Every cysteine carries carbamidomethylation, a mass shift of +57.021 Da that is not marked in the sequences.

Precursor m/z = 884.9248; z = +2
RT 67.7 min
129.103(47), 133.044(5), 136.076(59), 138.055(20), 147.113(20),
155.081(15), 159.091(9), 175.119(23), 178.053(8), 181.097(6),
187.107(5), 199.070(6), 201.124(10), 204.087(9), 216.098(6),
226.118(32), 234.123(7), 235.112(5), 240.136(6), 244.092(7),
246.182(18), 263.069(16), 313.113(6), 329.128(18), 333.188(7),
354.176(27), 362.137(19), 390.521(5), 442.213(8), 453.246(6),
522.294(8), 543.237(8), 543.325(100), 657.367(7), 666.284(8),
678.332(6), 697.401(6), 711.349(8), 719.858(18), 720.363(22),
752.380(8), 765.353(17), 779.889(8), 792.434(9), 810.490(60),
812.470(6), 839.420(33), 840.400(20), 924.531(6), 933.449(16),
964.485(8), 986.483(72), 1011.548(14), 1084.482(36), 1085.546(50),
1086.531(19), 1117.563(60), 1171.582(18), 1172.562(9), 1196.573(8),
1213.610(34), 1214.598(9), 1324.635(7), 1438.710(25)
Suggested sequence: ENSPQQVFSTEFEVK (very high)
Modifications: none; Molecular formula: C78H117N19O28; Error: +2.0 ppm; Matched intensity: 39%; Protein match: Complement C3 (C3, P01024); Position in protein: 211-225; Organism: Homo sapiens; Observed mass: 1767.835 Da; Specificity: one end was not made by the enzyme; Residues whose order the peaks leave open: E1-N2, P4-Q5, T10-E11, F12-E13
Ions assigned:
y(1)+: 147.113
y(2)+: 246.182
y(4)+: 522.294
y(6)+: 752.380
y(7)+: 839.420
y(8)+: 986.483
y(9)+: 1085.546
y(10)+: 1213.610
y(12)+: 1438.710
y(12)++: 719.858
b(2)+: 244.092
y(1)-H2O+: 129.103
y(10)-NH3+: 1196.573
y(11)-NH3+: 1324.635
y(12)-NH3++: 711.349
b(3)-H2O+: 313.113
b(6)-H2O+: 666.284
b(7)-H2O+: 765.353
a(2)+: 216.098
int(PQQ): 354.176
int(PQQV): 453.246
y(12)++ 13C: 720.363

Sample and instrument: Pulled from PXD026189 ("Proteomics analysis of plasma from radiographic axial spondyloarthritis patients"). The sample analysed here came from Homo sapiens. Sample details: material: depleted plasma; treatment: adalimumab; clinical group: axial spondyloarthritis, non-responder. The digest was prepared with trypsin. Source instrument: Q Exactive HF.